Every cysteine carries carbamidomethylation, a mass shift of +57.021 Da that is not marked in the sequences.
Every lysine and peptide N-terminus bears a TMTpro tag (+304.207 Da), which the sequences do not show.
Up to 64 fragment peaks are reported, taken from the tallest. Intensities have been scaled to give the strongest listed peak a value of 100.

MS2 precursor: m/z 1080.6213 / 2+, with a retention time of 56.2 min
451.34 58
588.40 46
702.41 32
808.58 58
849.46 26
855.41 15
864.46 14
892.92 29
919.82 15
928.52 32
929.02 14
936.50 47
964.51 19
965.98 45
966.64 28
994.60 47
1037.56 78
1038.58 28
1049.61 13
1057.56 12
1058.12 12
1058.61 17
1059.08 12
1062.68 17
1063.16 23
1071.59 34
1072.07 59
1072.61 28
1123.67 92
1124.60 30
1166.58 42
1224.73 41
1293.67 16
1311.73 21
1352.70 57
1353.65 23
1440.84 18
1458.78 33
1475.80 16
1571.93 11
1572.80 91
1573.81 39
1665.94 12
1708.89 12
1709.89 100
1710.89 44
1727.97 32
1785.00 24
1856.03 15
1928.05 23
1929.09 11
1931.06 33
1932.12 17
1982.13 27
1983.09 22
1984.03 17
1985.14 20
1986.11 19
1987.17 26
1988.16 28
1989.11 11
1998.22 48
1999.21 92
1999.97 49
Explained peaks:
1709.89  b(9)
1123.67  b(4)
1572.80  b(8)
1037.56  y(6)
1072.07  precursor-18^2
808.58  b(2)
451.34  y(1)
1352.70  y(8)
936.50  y(5)
994.60  b(3)
588.40  y(2)
1710.89  b(9) 13C
1166.58  y(7)
1224.73  b(5)
1573.81  b(8) 13C
1458.78  b(7)
702.41  y(3)
1124.60  b(4) 13C
892.92  y(9)^2
966.64  a(3)
1038.58  y(6) 13C
849.46  y(4)
1785.00  y(9)
1353.65  y(8) 13C
1311.73  b(6)
1440.84  b(7)-18
1293.67  b(6)-18
855.41  b(9)^2
Proposed peptides:
1. AKWETSFNHK, high
Formula: C81[13C]21H157N19[15N]6O25; Calculated mass: 2159.2309 Da; Mass error: -1.3 ppm; Explained intensity: 59%; Cleavages seen: 9 of 9; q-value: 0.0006; Observed mass: 2159.228 Da

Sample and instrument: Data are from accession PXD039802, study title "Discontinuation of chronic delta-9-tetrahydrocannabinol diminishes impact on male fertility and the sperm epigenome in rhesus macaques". Source organism: Macaca mulatta. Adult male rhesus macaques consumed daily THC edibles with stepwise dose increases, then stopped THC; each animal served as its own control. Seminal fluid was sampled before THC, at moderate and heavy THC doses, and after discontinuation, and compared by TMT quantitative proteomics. The sample: run type: fraction series; material: seminal fluid; mixed conditions: pre-THC, moderate THC, heavy THC and post-discontinuation samples plus pooled reference. The digestion used trypsin. The instrument was Orbitrap Fusion. Expect fragment mass errors of up to 0.5 m/z.